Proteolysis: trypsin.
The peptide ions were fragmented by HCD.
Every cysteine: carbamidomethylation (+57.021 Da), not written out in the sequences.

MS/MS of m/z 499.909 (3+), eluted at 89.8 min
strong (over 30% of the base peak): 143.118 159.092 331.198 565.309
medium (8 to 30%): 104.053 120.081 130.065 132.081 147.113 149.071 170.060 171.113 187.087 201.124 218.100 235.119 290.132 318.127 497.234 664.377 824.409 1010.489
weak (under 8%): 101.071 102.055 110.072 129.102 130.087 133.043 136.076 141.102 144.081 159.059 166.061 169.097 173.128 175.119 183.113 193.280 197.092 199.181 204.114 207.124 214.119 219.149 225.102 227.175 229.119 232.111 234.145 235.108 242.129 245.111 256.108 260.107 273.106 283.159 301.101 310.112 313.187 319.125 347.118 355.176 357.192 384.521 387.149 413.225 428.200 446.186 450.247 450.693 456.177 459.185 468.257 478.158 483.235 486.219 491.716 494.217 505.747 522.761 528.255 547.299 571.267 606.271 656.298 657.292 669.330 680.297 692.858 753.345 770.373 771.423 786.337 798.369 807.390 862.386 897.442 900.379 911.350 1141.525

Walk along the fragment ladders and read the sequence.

Charge 3+ and m/z 499.909 put the neutral mass of the precursor at 1496.705 Da.

Here is the y series, read from the C-terminus and starting from water plus a proton (19.018):
y1 147.113: +128.095 = K
y2 234.145: +87.032 = S
y3 331.198: +97.053 = P
y4 468.257: +137.059 = H
y5 565.309: +97.052 = P
y6 664.377: +99.068 = V
y7 824.409: +160.032 = C(+57.02)
y8 1010.489: +186.080 = W
y9 1141.525: +131.036 = M
From the final y ion to the whole peptide (MH+): 356.19 = unidentified residues

The b ions, taken from the N-terminus, build up from a proton (1.007):
b2 171.113: +170.106 = possibly A + V, or G + L/I
b3 357.192: +186.079 = W

Partial sequence: [170.106]WMWCVPHPSK.

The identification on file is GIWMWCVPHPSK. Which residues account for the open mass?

170.106: GI, 170.106 by calculation
Calculated mass 1496.706 Da; observed 1496.705 Da.

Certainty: 99%
Labelled peaks:
  104.053 imm. M
  110.072 imm. H
  129.102 y1-H2O
  130.087 y1-NH3
  133.043 imm. C(cam)
  143.118 a2
  147.113 y1
  159.092 imm. W
  171.113 b2
  207.124 int PH-CO
  232.111 int CV-CO
  234.145 y2
  235.119 int PH
  260.107 int CV
  283.159 y5^2
  290.132 int WM-CO
  313.187 y3-H2O
  318.127 int WM
  319.125 int WC-CO
  331.198 y3
  347.118 int WC
  357.192 b3
  446.186 int WCV
  450.247 y4-H2O
  468.257 y4
  478.158 int MWC
  494.217 int CVPH
  497.234 y8-NH3^2
  505.747 y8^2
  547.299 y5-H2O
  565.309 y5
  571.267 y9^2
  656.298 b5-H2O
  664.377 y6
  824.409 y7
  1010.489 y8
  1141.525 y9